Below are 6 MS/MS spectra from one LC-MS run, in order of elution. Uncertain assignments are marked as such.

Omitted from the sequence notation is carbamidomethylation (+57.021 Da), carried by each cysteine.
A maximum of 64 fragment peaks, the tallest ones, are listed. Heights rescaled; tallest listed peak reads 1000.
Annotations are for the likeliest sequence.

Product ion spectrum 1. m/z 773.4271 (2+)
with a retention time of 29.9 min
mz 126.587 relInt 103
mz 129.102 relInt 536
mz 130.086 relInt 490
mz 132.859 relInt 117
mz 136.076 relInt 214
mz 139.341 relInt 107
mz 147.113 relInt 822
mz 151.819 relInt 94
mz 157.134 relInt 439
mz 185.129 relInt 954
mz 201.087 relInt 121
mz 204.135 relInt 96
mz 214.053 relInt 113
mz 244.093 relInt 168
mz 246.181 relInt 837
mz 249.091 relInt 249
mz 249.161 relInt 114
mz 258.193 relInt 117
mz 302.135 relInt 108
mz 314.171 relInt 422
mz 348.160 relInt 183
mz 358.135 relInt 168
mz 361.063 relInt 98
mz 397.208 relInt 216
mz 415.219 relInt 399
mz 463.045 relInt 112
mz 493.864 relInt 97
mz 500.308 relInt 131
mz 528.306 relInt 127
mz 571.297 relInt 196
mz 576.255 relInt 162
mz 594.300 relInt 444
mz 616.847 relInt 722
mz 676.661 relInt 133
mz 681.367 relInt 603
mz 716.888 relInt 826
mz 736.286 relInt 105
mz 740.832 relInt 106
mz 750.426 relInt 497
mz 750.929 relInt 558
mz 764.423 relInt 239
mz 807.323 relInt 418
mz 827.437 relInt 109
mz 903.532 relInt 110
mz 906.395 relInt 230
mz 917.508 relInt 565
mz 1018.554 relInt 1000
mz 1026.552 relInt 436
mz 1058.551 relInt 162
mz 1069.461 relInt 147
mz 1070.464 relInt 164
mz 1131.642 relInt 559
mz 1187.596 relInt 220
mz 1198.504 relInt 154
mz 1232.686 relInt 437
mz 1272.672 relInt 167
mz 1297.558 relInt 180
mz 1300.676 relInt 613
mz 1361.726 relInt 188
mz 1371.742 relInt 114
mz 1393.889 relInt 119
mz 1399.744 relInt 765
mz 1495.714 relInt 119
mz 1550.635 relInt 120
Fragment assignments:
129.10 → y1-18
130.09 → y1-17
147.11 → y1
157.13 → a2
185.13 → b2
201.09 → AE internal
246.18 → y2
302.14 → AET internal
314.17 → b3
397.21 → b4-18
415.22 → b4
500.31 → a5
528.31 → b5
594.30 → b11(2+)
616.85 → y11(2+)
681.37 → y12(2+)
716.89 → y13(2+)
764.42 → prec-18(2+)
917.51 → y8
1018.55 → y9
1058.55 → b10
1131.64 → y10
1187.60 → b11
1232.69 → y11
1300.68 → b12
1361.73 → y12
1371.74 → a13
1399.74 → b13
ID: IAETLTGSRET[Formyl]IVK
Match probability: 80%
Not ruled out: IAETLTGS[Formyl]RETIVK (10%)
Localization is not certain.
Protein's organism: Synechocystis sp.; Observed mass: 1544.840 Da

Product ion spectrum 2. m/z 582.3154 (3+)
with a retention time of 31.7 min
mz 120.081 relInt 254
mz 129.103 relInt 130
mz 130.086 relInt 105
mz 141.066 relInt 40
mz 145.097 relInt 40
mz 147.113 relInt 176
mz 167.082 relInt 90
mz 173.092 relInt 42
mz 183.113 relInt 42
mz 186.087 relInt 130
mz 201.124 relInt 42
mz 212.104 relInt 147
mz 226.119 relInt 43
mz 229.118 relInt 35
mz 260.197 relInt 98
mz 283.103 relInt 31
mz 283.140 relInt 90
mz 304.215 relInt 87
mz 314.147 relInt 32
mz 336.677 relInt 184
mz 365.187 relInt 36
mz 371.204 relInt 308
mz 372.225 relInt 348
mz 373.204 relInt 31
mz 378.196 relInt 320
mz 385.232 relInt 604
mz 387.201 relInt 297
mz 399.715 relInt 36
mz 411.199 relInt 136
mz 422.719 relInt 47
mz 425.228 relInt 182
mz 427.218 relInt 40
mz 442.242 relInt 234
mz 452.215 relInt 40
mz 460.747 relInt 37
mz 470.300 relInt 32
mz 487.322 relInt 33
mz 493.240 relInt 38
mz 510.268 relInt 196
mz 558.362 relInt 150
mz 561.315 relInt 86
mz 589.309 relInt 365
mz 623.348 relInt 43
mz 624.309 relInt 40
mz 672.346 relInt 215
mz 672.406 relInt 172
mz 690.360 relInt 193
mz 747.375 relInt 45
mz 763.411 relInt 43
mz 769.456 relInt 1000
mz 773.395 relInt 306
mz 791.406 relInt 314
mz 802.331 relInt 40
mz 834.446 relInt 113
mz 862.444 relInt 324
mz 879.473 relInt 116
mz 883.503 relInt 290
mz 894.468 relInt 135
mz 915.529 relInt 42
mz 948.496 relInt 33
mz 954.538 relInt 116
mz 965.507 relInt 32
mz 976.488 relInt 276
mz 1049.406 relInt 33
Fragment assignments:
120.08 → b2-17(2+)
129.10 → y1-18
130.09 → y1-17
145.10 → TA-28 internal
147.11 → y1
173.09 → TA internal
186.09 → AN internal
212.10 → NP internal
260.20 → y2
283.14 → ANP internal
314.15 → NAQ internal
336.68 → b6-18(2+)
371.20 → b3
385.23 → y7(2+)
387.20 → b7-18(2+)
411.20 → PNAQ internal
422.72 → b8-18(2+)
442.24 → b4
470.30 → y4-17
487.32 → y4
510.27 → PNAQV internal
558.36 → y5
561.32 → a5
589.31 → b5
623.35 → PNAQVI internal
672.35 → b6-18
672.41 → y6
690.36 → b6
763.41 → a7
769.46 → y7
773.40 → b7-18
791.41 → b7
834.45 → a8
862.44 → b8
883.50 → y8
948.50 → a9
954.54 → y9
976.49 → b9
ID: RVN[Deamidated]AFTTANPNAQVIK
Match probability: 90%
Mass error: -1.4 ppm; Cleavages seen: 12 of 15; Protein's organism: Synechocystis sp.; Observed mass: 1743.924 Da; Order not shown by the fragments: R1-N3, Q13-V14

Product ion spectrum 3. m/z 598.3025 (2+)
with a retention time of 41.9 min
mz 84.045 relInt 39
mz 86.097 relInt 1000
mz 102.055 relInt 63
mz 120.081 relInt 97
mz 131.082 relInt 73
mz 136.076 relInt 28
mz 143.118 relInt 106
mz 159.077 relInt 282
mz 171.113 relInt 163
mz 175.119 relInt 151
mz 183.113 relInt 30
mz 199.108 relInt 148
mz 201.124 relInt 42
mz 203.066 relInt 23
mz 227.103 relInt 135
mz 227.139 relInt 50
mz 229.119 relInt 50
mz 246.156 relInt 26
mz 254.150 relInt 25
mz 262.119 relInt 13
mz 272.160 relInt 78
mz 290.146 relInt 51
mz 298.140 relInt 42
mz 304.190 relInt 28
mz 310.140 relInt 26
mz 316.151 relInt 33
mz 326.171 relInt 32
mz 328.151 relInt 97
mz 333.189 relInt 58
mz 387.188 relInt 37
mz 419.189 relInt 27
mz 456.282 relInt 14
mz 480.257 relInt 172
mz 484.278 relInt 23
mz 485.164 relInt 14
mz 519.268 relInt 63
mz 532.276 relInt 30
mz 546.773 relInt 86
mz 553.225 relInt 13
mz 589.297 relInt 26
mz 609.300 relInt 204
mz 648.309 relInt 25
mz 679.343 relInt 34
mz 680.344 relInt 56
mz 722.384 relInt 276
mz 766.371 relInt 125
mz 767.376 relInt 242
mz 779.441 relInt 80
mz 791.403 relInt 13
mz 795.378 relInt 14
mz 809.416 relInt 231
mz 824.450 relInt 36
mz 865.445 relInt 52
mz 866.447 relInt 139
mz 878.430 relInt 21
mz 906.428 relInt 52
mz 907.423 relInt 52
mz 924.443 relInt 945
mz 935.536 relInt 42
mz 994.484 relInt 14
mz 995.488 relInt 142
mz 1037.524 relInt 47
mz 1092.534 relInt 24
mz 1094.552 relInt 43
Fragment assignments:
84.05 → E-18 immonium
86.10 → L/I immonium
102.06 → E immonium
120.08 → F immonium
131.08 → a2
143.12 → GL-28 internal
159.08 → b2
171.11 → GL internal
175.12 → y1
183.11 → SL-18 internal
201.12 → SL internal
203.07 → N[Deamidated]S internal
229.12 → LN[Deamidated] internal
246.16 → y2
254.15 → b3-18
272.16 → b3
298.14 → LN[Deamidated]S-18 internal
316.15 → LN[Deamidated]S internal
333.19 → y3
387.19 → b4
480.26 → y4
519.27 → y9(2+)
589.30 → prec-18(2+)
609.30 → y5
722.38 → y6
791.40 → y7-18
809.42 → y7
906.43 → y8-18
907.42 → y8-17
924.44 → y8
1037.52 → y9
1094.55 → y10
ID: TGLN[Deamidated]SLEFSAR
Match probability: 99%
Mass error: +2.0 ppm; Cleavages seen: 10 of 10; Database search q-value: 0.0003; Protein's organism: Synechocystis sp.; Observed mass: 1194.590 Da; Order not shown by the fragments: none

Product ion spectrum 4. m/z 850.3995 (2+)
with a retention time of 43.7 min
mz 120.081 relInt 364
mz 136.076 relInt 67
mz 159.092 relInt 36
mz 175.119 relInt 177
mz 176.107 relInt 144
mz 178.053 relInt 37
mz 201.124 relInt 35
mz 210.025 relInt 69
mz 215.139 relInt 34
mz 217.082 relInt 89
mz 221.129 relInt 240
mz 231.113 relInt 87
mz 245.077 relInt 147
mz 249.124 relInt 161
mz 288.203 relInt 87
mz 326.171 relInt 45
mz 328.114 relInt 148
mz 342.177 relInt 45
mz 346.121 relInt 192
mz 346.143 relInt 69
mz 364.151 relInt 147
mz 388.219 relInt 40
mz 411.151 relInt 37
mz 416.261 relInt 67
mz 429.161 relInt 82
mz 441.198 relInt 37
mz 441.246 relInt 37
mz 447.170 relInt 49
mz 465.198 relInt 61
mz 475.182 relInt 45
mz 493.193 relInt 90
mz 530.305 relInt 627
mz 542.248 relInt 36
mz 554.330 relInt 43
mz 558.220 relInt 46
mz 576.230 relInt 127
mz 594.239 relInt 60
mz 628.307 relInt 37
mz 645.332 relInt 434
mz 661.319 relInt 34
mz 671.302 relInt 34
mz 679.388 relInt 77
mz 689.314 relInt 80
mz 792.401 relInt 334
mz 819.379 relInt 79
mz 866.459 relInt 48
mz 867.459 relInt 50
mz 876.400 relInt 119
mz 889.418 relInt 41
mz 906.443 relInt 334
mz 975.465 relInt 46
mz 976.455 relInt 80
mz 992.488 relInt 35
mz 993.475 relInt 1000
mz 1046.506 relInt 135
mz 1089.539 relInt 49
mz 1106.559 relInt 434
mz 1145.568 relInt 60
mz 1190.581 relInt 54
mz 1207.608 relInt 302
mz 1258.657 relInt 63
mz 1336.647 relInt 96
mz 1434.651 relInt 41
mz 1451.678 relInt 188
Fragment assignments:
120.08 → F immonium
175.12 → y1
201.12 → LS internal
215.14 → TL internal
217.08 → TD internal
221.13 → a2
231.11 → b2-18
245.08 → DE internal
249.12 → b2
288.20 → y2
346.14 → b3-18
364.15 → b3
416.26 → y3
447.17 → TDET internal
465.20 → a4
475.18 → b4-18
493.19 → b4
530.31 → y4
576.23 → b5-18
594.24 → b5
628.31 → y5-17
645.33 → y5
689.31 → b6-18
792.40 → y6
889.42 → y7-17
906.44 → y7
975.47 → y8-18
976.46 → y8-17
993.48 → y8
1089.54 → y9-17
1106.56 → y9
1190.58 → y10-17
1207.61 → y10
1336.65 → y11
1434.65 → y12-17
1451.68 → y12
ID: FTDETLSNFN[Deamidated]NQLR
Match probability: 95%
Mass error: -0.3 ppm; Cleavages seen: 12 of 13; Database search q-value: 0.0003; Protein's organism: Synechocystis sp.; Observed mass: 1698.784 Da; Order not shown by the fragments: F1-T2

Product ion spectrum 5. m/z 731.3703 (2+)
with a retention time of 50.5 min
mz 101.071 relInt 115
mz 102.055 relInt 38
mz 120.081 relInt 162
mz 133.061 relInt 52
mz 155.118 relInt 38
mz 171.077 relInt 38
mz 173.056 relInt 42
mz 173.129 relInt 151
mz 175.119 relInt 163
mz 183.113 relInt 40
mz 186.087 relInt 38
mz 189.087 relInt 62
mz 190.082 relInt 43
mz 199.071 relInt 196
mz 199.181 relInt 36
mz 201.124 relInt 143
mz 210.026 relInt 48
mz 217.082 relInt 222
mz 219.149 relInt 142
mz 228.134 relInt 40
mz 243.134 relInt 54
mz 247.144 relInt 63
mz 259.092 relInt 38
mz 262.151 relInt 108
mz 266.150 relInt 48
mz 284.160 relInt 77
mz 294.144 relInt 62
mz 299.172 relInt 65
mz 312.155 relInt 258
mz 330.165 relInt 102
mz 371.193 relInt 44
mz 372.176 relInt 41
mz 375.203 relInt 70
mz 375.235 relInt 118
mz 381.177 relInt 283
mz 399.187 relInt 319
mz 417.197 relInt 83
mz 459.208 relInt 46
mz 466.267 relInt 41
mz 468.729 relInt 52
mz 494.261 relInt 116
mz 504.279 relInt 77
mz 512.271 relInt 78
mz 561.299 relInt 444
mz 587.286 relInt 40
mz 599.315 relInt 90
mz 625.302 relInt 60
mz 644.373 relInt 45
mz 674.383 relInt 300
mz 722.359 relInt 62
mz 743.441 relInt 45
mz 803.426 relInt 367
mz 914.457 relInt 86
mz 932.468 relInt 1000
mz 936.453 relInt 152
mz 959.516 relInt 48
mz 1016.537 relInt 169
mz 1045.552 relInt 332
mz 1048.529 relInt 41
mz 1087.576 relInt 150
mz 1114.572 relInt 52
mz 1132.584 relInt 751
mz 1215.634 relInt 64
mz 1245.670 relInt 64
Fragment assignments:
102.06 → a1
173.13 → SI-28 internal
175.12 → y1
183.11 → SI-18 internal
189.09 → a2
199.07 → b2-18
201.12 → SI internal
217.08 → b2
243.13 → IE internal
259.09 → EE internal
262.15 → y2
312.16 → b3-18
330.17 → b3
372.18 → IEE internal
375.24 → y3
399.19 → b4-18
417.20 → b4
459.21 → SIEE internal
504.28 → y4
512.27 → b5-18
561.30 → y5
674.38 → y6
803.43 → y7
914.46 → y8-18
932.47 → y8
1045.55 → y9
1114.57 → y10-18
1132.58 → y10
1245.67 → y11
ID: ESISIEELGELSR
Match probability: 90%
Mass error: -6.7 ppm; Cleavages seen: 11 of 12; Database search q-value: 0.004; Protein's organism: Synechocystis sp.; Observed mass: 1460.726 Da; Order not shown by the fragments: E1-S2

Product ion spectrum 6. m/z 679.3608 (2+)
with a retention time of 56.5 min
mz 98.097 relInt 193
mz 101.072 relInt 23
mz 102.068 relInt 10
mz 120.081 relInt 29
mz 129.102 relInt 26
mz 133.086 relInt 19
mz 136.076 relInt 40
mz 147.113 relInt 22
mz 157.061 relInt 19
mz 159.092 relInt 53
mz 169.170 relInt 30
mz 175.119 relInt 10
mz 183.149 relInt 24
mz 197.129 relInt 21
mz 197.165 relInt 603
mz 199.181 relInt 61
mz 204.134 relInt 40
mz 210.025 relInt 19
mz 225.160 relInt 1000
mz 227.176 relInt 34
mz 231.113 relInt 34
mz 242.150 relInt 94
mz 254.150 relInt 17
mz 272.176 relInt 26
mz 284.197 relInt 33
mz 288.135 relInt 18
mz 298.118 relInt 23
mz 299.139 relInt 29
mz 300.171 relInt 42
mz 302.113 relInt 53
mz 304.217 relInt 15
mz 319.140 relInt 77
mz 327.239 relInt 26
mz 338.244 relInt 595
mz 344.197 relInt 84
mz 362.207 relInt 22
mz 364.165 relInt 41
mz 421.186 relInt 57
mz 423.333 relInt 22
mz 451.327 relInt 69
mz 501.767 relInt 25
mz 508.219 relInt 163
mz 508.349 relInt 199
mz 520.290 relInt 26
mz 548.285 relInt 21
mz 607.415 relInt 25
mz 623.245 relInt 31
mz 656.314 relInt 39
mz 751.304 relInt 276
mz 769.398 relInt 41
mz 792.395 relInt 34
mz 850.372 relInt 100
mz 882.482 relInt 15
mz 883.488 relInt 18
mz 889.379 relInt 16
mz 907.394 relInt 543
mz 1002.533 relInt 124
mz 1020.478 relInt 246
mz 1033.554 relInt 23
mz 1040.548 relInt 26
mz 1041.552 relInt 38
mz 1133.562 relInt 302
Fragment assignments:
98.10 → a1
129.10 → y1-18
147.11 → y1
197.17 → a2
199.18 → LI-28 internal
204.13 → y2
225.16 → b2
227.18 → LI internal
284.20 → LIG internal
338.24 → b3
364.17 → y3
421.19 → y4
423.33 → a4
451.33 → b4
508.22 → y5
508.35 → b5
607.42 → b6
623.25 → y6
751.30 → y8
850.37 → y9
889.38 → y10-18
907.39 → y10
1020.48 → y11
1133.56 → y12
ID: [Delta:H(2)C(2)]-VVLIGVAGDSGCGK
Match probability: 90%
Mass error: -0.1 ppm; Cleavages seen: 11 of 13; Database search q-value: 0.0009; Protein's organism: Synechocystis sp.; Observed mass: 1356.707 Da; Order not shown by the fragments: V1-V2, A7-G8

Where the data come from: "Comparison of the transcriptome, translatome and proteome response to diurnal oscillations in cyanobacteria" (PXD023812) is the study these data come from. Taxon: Synechocystis sp. PCC 6803 substr. GT-I. Proteins were digested with trypsin. Acquisition: HCD on Q Exactive HF.